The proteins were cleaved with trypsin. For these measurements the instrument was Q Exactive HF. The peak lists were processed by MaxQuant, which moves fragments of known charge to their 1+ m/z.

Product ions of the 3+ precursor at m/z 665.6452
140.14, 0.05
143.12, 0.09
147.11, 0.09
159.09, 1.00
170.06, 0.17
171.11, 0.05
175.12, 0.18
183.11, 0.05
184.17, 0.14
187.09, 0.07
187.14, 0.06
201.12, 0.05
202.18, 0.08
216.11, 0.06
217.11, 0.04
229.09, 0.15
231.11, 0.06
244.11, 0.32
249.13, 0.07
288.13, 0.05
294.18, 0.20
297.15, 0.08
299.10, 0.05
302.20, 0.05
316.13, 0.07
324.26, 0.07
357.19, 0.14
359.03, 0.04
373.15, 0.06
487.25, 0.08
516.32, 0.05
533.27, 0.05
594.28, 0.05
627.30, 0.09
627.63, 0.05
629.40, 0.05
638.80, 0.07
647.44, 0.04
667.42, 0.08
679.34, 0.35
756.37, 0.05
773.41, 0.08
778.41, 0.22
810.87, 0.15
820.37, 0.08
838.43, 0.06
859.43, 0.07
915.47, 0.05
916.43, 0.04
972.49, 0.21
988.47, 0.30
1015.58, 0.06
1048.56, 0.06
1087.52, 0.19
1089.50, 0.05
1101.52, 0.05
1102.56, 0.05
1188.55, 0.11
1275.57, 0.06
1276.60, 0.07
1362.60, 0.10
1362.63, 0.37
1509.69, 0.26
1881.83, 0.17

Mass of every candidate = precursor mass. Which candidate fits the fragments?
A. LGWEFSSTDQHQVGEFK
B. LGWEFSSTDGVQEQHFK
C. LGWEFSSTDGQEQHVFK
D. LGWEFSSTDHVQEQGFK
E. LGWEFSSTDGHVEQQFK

E, i.e. LGWEFSSTDGHVEQQFK. b and y ions that find a matching peak: 11 for A, 12 for B, 12 for C, 11 for D and 14 for E.

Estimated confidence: 99%
Peak identities: 147.11 -> y1, 294.18 -> y2, 679.34 -> y5, 778.41 -> y6, 915.47 -> y7, 972.49 -> y8, 1087.52 -> y9, 1188.55 -> y10, 1275.57 -> y11, 1362.63 -> y12, 1509.69 -> y13, 1881.83 -> y16, 171.11 -> b2, 357.19 -> b3, 533.27 -> y4-NH3, 810.87 -> y14-H2O++, 143.12 -> a2, 216.11 -> internal GW-CO, 244.11 -> internal GW, 288.13 -> internal WE-CO, 316.13 -> internal WE, 373.15 -> internal GWE, 159.09 -> imm. W